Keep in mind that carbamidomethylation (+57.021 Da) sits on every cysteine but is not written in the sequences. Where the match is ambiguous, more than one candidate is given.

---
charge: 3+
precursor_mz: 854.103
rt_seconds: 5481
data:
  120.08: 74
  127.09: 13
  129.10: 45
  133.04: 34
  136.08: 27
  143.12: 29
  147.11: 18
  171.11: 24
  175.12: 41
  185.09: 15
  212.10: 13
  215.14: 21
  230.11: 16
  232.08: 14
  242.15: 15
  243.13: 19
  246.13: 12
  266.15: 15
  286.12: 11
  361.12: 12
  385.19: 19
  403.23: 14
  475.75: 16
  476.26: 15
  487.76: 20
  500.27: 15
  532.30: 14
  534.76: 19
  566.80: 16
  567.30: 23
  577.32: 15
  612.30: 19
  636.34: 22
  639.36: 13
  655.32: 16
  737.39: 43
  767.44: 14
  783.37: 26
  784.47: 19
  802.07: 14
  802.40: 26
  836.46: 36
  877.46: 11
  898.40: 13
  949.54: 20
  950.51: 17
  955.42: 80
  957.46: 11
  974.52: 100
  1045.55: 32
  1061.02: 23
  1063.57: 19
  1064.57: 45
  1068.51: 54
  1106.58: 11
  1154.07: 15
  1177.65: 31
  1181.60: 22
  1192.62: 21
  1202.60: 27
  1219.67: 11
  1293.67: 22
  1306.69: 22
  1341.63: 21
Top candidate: [Carbamyl]-LPSVPRPNMAICILGDQHDIDR
Chance of being right: 85%
Other candidates: none
Modified residues: carbamylation on the N-terminus | Share of listed intensity explained: 32% | Cleavages seen: 13 of 21 | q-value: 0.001 | Precursor neutral mass: 2559.287 Da | Residues whose order the peaks leave open: S3-V4, P5-A10, H18-D19, I20-D21
Fragment ions:
129.10	a1
133.04	immonium C(cam)
175.12	y1
403.23	y3
534.76	y9^2+
655.32	y5
783.37	y6
802.07	y21^3+
898.40	y7
955.42	y8
1061.02	y18^2+
1068.51	y9
1106.58	b10
1154.07	y20^2+
1181.60	y10
1202.60	y21^2+
1219.67	b11
1341.63	y11

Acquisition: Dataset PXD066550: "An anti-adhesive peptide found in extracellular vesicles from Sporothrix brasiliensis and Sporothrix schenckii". The sample was taken from Sporothrix sp. Protease for the digest: trypsin. Spectra were recorded on Orbitrap Exploris 480 using HCD fragmentation.